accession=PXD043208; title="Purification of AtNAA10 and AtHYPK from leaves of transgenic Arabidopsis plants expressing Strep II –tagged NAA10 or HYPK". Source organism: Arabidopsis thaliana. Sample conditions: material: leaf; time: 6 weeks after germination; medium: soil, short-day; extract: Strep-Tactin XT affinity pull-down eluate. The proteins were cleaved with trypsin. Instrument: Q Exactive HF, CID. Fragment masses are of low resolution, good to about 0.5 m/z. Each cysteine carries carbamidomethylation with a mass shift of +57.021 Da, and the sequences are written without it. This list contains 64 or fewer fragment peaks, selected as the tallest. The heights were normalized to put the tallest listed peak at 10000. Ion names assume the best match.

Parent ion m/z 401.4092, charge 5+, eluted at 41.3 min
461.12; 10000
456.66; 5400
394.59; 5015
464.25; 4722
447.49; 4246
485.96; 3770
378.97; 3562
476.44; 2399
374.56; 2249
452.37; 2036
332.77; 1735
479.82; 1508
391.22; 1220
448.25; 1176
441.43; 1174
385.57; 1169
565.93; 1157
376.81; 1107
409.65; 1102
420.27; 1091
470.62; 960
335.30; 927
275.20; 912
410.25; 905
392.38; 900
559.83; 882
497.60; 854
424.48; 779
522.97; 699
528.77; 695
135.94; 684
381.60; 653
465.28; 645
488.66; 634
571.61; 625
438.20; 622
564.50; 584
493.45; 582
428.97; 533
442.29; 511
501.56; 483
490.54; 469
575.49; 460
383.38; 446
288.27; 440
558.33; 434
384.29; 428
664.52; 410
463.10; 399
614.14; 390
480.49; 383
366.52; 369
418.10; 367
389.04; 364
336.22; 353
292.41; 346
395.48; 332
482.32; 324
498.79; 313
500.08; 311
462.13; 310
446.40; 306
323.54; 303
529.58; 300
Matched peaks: y2 at 335.30, y3 at 464.25, y10³⁺ at 409.65, y12³⁺ at 485.96, b3 at 420.27, b12³⁺ at 476.44, b2-NH3 or b4²⁺ at 275.20, b5²⁺ or y5²⁺ at 332.77, y9³⁺ or b9-H2O³⁺ at 376.81, y11³⁺ or b11³⁺ at 447.49, y3 isotope at 465.28
Interpretation: YKQEDIVLRGHSIECR
Probability correct: 0.90
Formula: C85H139N27O27S | Mass error: +2.1 ppm | Share of listed intensity explained: 29% | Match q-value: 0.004